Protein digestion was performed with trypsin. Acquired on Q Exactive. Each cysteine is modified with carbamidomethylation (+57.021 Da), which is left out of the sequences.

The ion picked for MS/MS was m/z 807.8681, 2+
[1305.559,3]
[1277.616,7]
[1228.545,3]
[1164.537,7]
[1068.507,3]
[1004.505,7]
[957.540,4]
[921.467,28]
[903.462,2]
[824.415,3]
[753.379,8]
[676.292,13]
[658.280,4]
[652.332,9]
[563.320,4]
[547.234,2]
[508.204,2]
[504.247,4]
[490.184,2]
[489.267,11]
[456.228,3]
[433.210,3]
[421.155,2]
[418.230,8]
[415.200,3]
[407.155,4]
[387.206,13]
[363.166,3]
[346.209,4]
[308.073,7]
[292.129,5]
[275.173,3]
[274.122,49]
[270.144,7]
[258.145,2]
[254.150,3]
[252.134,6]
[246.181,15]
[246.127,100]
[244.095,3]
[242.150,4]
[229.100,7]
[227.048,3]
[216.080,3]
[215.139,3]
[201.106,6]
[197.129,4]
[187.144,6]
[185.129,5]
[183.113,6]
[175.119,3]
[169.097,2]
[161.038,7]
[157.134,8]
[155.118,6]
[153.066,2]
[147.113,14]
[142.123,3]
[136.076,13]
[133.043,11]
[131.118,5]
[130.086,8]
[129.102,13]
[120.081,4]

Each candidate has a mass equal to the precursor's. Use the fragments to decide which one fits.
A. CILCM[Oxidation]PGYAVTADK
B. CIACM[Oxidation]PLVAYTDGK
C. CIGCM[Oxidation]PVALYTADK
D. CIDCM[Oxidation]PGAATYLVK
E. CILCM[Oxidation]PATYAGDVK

E fits best. Matched b and y ions per candidate: 8 for A, 3 for B, 3 for C, 3 for D and 13 for E.

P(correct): 0.99
Matched peaks: y1-H2O (129.102) | y1-NH3 (130.086) | a1 (133.043) | imm(Y) (136.076) | y1 (147.113) | int. PA (169.097) | int. AGD (244.095) | a2 (246.127) | y2 (246.181) | int. PAT-H2O (252.134) | int. PAT (270.144) | b2 (274.122) | int. YAG (292.129) | int. CM[Oxidation] (308.073) | b3 (387.206) | int. YAGD (407.155) | y4 (418.230) | int. LCM[Oxidation] (421.155) | int. PATY (433.210) | y5 (489.267) | int. PATYA (504.247) | b4 (547.234) | y6 (652.332) | y7 (753.379) | y8 (824.415) | y9-H2O (903.462) | y9 (921.467) | y10-CH4SO (1004.505) | y10 (1068.507) | y11-CH4SO (1164.537) | y11 (1228.545) | y12-CH4SO (1277.616) | b12-CH4SO (1305.559)